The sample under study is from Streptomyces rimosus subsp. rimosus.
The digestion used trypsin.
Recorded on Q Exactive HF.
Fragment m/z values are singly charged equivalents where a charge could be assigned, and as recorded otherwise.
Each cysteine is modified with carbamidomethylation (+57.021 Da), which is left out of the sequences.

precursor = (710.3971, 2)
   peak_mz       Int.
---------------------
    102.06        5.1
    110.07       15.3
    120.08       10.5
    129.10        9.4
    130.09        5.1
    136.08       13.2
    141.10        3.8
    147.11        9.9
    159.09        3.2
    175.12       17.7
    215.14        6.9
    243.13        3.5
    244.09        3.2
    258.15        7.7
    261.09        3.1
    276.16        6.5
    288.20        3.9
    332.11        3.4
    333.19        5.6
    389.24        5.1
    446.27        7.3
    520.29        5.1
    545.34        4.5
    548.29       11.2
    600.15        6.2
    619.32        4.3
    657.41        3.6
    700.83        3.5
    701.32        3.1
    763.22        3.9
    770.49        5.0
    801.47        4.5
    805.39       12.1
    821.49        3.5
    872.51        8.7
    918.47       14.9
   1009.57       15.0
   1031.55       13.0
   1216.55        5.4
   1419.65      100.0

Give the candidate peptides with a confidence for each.
(pyro)-QSVLHAADLLLEK
ID confidence: secure, 99%

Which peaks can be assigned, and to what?
mz,ion
147.11,y1
276.16,y2
389.24,y3
801.47,y7
872.51,y8
1009.57,y9
548.29,b5
619.32,b6
805.39,b8
918.47,b9
1031.55,b10
129.10,y1-H2O
130.09,y1-NH3
258.15,y2-H2O
520.29,a5
102.06,imm(E)
110.07,imm(H)

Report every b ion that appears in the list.
b5, b6, b8, b9 and b10.

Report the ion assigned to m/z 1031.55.
What appears at m/z 1031.55 is b10, namely the first 10 residues (QSVLHAADLL), charge 1+.

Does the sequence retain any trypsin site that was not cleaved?
Zero.